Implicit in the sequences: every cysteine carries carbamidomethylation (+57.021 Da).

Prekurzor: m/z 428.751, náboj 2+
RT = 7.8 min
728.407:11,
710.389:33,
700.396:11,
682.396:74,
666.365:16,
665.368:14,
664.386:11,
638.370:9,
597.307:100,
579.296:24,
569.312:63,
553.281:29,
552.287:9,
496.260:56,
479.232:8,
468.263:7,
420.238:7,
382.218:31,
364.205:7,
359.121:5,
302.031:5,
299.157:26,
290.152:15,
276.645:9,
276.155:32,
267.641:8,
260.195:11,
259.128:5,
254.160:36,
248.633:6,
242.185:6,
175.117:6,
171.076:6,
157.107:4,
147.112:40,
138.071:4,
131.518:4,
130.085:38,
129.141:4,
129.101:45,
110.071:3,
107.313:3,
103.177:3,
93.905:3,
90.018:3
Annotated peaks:
mz,ion
147.11,y1 +K
260.20,y2 +L
700.40,y6
254.16,b2 +RP
382.22,b3 +Q
496.26,b4 +N
248.63,b4²⁺
597.31,b5 +T
299.16,b5²⁺
710.39,b6 +L
129.10,y1-H2O
130.09,y1-NH3
242.19,y2-H2O
364.21,b3-H2O
479.23,b4-NH3
579.30,b5-H2O
290.15,b5-H2O²⁺
468.26,a4
569.31,a5
682.40,a6
420.24,precursor-NH3²⁺
Interpretation: RPQNTLK
ID confidence: 0.99
Modifications: none | Calculated mass: 855.4926 Da | Explained intensity: 76% | Source protein: Diacylglycerol kinase zeta (Dgkz, Q80UP3) | Residues: 251-257 | Organism: Mus musculus | Precursor neutral mass: 855.487 Da | Order taken from the database: none

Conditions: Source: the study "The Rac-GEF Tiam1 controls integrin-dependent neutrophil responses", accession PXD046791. Sample organism: Mus musculus. Conditions of this sample: material: neutrophils; treatment: fMLP; bait GST-Rac1-G15A; extract: GST-Rac1-G15A pull-down, high-pH reversed-phase fractions. The proteins had been digested by trypsin. The mass spectrometer used was Orbitrap Fusion Lumos, with HCD as the fragmentation method.